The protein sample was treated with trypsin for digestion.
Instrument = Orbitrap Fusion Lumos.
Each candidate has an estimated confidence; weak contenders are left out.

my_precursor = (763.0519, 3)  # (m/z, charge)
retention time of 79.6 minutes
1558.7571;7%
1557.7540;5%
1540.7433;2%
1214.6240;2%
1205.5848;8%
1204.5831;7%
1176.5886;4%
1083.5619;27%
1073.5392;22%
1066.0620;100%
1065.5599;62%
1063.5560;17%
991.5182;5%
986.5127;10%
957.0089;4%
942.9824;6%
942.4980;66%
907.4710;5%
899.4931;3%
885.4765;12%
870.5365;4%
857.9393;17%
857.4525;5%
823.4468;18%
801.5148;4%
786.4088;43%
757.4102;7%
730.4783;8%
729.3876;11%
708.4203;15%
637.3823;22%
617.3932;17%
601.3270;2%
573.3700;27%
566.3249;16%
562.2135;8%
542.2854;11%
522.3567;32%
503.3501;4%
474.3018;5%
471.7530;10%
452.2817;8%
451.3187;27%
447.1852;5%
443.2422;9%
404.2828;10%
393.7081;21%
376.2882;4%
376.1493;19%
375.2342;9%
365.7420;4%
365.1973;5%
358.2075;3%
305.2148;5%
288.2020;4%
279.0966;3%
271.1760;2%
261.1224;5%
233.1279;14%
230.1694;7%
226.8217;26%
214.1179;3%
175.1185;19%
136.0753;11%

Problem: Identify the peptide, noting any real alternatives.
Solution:
1. [TMTpro]-FNYGVGMMPYDADAK[TMTpro], 0.99

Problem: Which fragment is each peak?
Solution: {"b6": 942.4980, "y7-H2O": 1065.5599, "b4": 786.4088, "y2": 522.3567, "y7": 1083.5619, "y1": 451.3187, "b7": 1073.5392, "y3": 637.3823, "int(PYD)": 376.1493, "y5": 823.4468, "b2": 566.3249, "y4": 708.4203, "int(PY-CO)": 233.1279, "b5": 885.4765, "imm. Y": 136.0753, "y7++": 542.2854, "b3": 729.3876, "y6": 986.5127, "b8 M+1": 1205.5848, "int(PYDAD)": 562.2135, "b1": 452.2817, "y12": 1558.7571, "b8": 1204.5831, "cleaved tag": 305.2148, "int(PYDA)": 447.1852, "int(PY)": 261.1224, "a8": 1176.5886, "int(GVG)": 214.1179, "int(YD)": 279.0966, "y12-H2O": 1540.7433}

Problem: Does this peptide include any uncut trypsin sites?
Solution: No missed sites.

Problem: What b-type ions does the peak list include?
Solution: b1, b2, b3, b4, b5, b6, b7 and b8.

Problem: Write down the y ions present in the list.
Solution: y1, y2, y3, y4, y5, y6, y7 and y12.

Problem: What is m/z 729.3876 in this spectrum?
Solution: Ion: b3. m/z: 729.3876. Corresponds to the first 3 residues (FNY), charge 1+.